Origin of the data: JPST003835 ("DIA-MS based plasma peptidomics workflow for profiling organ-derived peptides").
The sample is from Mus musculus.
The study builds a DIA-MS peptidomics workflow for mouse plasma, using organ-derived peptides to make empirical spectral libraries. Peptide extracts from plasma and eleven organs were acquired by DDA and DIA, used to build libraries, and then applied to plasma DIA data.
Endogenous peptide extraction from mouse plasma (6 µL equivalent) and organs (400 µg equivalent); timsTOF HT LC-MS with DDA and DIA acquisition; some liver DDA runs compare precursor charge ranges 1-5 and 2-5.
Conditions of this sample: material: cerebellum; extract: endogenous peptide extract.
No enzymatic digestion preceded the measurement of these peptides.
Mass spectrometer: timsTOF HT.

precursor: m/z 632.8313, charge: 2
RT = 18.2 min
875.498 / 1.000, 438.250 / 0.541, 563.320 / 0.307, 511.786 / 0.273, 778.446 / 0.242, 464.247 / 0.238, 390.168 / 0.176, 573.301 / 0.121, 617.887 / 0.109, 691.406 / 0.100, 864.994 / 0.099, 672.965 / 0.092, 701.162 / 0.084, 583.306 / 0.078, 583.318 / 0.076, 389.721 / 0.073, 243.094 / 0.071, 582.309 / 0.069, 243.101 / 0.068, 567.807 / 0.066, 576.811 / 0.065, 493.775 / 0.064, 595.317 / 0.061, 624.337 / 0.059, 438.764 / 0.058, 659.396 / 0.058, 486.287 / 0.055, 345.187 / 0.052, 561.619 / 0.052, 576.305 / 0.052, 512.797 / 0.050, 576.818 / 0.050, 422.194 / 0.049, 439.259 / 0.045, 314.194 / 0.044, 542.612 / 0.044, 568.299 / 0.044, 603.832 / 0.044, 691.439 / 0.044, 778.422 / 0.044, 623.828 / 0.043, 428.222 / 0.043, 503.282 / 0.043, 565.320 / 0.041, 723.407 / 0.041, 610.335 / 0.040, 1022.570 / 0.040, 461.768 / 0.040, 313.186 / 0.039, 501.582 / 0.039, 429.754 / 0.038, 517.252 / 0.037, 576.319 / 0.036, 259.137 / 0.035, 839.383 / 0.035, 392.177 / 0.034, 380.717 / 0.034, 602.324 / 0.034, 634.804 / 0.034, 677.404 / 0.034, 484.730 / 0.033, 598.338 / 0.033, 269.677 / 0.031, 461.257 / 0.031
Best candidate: [Acetyl]-AEFPSKVSTRT
ID confidence: 99%
Chemical formula: C55H89N15O19
Explained intensity: 60%
Cleavages seen: 8 of 10
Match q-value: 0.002
Protein match: Plasmolipin (Pllp, Q9DCU2)
Protein positions: 2-12
Organism: Mus musculus
Measured neutral mass: 1263.648 Da
Stretches of unproven order: S8-R10
Matched peaks: y8 (875.498); y8(2+) (438.250); y5 (563.320); y9(2+) (511.786); y7 (778.446); y4 (464.247); b3 (390.168); b10(2+) (573.301); y6 (691.406); y7(2+) (389.721); b2 (243.094); y10(2+) 13C (576.811); internal STR (345.187); y10(2+) (576.305); prec-H2O(2+) (623.828); y9 (1022.570); internal PSK (313.186); y2-NH3 (259.137); y7-H2O(2+) (380.717)